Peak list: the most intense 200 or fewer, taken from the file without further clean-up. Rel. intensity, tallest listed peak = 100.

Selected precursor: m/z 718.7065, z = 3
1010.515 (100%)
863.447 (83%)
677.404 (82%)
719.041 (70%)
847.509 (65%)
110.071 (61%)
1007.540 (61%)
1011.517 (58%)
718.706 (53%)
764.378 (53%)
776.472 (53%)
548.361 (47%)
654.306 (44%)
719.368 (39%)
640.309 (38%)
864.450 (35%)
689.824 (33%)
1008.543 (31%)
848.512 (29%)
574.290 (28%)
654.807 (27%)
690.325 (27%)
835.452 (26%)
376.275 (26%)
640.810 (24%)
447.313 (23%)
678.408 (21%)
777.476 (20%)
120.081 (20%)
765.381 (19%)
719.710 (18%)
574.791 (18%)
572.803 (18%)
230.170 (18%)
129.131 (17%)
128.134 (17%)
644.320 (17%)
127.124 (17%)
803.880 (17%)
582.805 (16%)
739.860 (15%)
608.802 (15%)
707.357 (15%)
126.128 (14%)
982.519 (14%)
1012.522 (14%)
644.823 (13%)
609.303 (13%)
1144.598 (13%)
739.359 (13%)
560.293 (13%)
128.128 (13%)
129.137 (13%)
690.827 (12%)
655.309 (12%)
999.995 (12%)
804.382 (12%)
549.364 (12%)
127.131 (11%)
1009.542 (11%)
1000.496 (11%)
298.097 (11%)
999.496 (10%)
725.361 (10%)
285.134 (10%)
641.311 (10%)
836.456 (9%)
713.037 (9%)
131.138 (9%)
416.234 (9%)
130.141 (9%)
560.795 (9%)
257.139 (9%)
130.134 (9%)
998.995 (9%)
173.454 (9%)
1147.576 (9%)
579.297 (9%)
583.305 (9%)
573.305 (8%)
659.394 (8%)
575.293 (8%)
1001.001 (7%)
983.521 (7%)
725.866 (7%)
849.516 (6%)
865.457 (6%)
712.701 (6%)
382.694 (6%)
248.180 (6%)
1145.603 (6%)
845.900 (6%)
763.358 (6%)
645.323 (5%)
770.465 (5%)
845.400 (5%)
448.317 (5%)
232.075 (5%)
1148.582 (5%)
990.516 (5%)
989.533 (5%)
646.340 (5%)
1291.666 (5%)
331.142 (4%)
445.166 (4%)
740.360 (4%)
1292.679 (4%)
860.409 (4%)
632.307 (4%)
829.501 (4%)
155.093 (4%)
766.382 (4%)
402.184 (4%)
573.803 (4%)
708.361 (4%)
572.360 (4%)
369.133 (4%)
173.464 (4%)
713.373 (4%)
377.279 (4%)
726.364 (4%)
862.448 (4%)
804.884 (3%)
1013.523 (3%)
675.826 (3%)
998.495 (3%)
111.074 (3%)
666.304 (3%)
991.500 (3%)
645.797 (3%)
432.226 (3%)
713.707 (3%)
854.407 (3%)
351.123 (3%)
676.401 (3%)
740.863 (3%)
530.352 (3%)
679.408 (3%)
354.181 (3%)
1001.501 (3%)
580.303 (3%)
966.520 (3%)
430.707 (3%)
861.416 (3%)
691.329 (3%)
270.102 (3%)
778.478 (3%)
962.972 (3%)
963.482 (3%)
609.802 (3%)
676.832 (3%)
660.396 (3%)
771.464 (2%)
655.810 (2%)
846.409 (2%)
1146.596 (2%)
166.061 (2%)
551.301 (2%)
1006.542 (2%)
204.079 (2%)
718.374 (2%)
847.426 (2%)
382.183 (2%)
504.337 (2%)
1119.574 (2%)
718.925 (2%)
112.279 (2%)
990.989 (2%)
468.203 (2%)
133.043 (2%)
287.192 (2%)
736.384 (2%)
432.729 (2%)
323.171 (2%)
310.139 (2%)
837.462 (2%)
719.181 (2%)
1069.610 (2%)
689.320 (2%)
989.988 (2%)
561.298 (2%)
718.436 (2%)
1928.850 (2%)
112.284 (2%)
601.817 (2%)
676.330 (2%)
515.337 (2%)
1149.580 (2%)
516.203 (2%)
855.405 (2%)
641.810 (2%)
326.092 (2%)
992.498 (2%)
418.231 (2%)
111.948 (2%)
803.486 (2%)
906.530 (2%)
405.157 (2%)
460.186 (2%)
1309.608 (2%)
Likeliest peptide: [TMT6plex]-GEYQGVFHC[Carbamidomethyl]AVETAK[TMT6plex]
Probability correct: 0.99
PTMs: a TMT 6/10/11-plex tag on the N-terminus, carbamidomethylation on C9 and a TMT 6/10/11-plex tag on K15 | Molecular formula: C90[13C]8H150N22[15N]2O28S | Theoretical neutral mass: 2153.0981 Da | Bond coverage: 14 of 14 | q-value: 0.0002 | Protein match: Mitochondrial dicarboxylate carrier (SLC25A10, Q9UBX3) | Protein positions: 232-246 | Taxon: Homo sapiens | Order taken from the database: none
Peak identities: 110.071 immonium H | 111.074 immonium H M+1 | 120.081 immonium F | 126.128 reporter | 127.124 reporter | 127.131 reporter | 128.128 reporter | 128.134 reporter | 129.131 reporter | 129.137 reporter | 130.134 reporter | 130.141 reporter | 131.138 reporter | 133.043 immonium C(cam) | 204.079 int. C[Carbamidomethyl]A-CO | 230.170 intact tag | 232.075 int. C[Carbamidomethyl]A | 257.139 int. FH-CO | 270.102 int. HC[Carbamidomethyl]-CO | 285.134 int. FH | 287.192 b(1) | 298.097 int. HC[Carbamidomethyl] | 331.142 int. C[Carbamidomethyl]AV | 369.133 int. HC[Carbamidomethyl]A | 376.275 y(1) | 377.279 y(1) M+1 | 416.234 b(2) | 432.226 int. QGVF | 445.166 int. FHC[Carbamidomethyl] | 447.313 y(2) | 448.317 y(2) M+1 | 460.186 int. C[Carbamidomethyl]AVE | 468.203 int. HC[Carbamidomethyl]AV | 516.203 int. FHC[Carbamidomethyl]A | 530.352 y(3)-H2O | 548.361 y(3) | 549.364 y(3) M+1 | 551.301 a(3) | 572.803 y(8)²⁺ | 573.305 y(8)²⁺ M+1 | 573.803 y(8)²⁺ M+2 | 574.290 b(8)²⁺ | 574.791 b(8)²⁺ M+1 | 575.293 b(8)²⁺ M+2 | 579.297 b(3) | 580.303 b(3) M+1 | 645.797 b(9)-NH3²⁺ | 646.340 y(9)²⁺ | 654.306 b(9)²⁺ | 654.807 b(9)²⁺ M+1 | 655.309 b(9)²⁺ M+2 | 655.810 b(9)²⁺ M+3 | 659.394 y(4)-H2O | 660.396 y(4)-H2O M+1 | 677.404 y(4) | 678.408 y(4) M+1 | 679.408 y(4) M+2 | 689.824 b(10)²⁺ | 690.325 b(10)²⁺ M+1 | 690.827 b(10)²⁺ M+2 | 691.329 b(10)²⁺ M+3 | 707.357 b(4) | 708.361 b(4) M+1 | 712.701 p-H2O³⁺ | 713.037 p-NH3³⁺ | 713.373 p-NH3³⁺ M+1 | 713.707 p-NH3³⁺ M+2 | 718.706 p³⁺ | 719.041 p³⁺ M+1 | 736.384 a(5) | 739.359 b(11)²⁺ | 739.860 b(11)²⁺ M+1 | 740.360 b(11)²⁺ M+2 | 740.863 b(11)²⁺ M+3 | 764.378 b(5) | 765.381 b(5) M+1 | 766.382 b(5) M+2 | 776.472 y(5) | 777.476 y(5) M+1 | 778.478 y(5) M+2 | 803.880 b(12)²⁺ | 804.382 b(12)²⁺ M+1 | 804.884 b(12)²⁺ M+2 | 829.501 y(6)-H2O | 835.452 a(6) | 836.456 a(6) M+1 | 837.462 a(6) M+2 | 845.400 b(13)-H2O²⁺ | 845.900 b(13)-H2O²⁺ M+1 | 846.409 b(13)-H2O²⁺ M+2 | 847.509 y(6) | 848.512 y(6) M+1 | 849.516 y(6) M+2 | 854.407 b(13)²⁺ | 863.447 b(6) | 864.450 b(6) M+1 | 865.457 b(6) M+2 | 982.519 a(7) | 983.521 a(7) M+1 | 989.533 y(7)-H2O | 990.516 y(7)-NH3 | 1007.540 y(7) | 1008.543 y(7) M+1 | 1009.542 y(7) M+2 | 1010.515 b(7) | 1011.517 b(7) M+1 | 1012.522 b(7) M+2 | 1013.523 b(7) M+3 | 1119.574 a(8) | 1144.598 y(8) | 1145.603 y(8) M+1 | 1147.576 b(8) | 1148.582 b(8) M+1 | 1149.580 b(8) M+2 | 1291.666 y(9) | 1292.679 y(9) M+1

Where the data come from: Taxon: Homo sapiens. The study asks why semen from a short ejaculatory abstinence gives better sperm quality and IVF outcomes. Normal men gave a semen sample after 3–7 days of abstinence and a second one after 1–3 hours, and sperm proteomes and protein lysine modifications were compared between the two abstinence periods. Conditions of this sample: material: sperm from semen; clinical group: normal. Protease: trypsin. The measurements used Orbitrap Fusion as the mass spectrometer and HCD for fragmentation.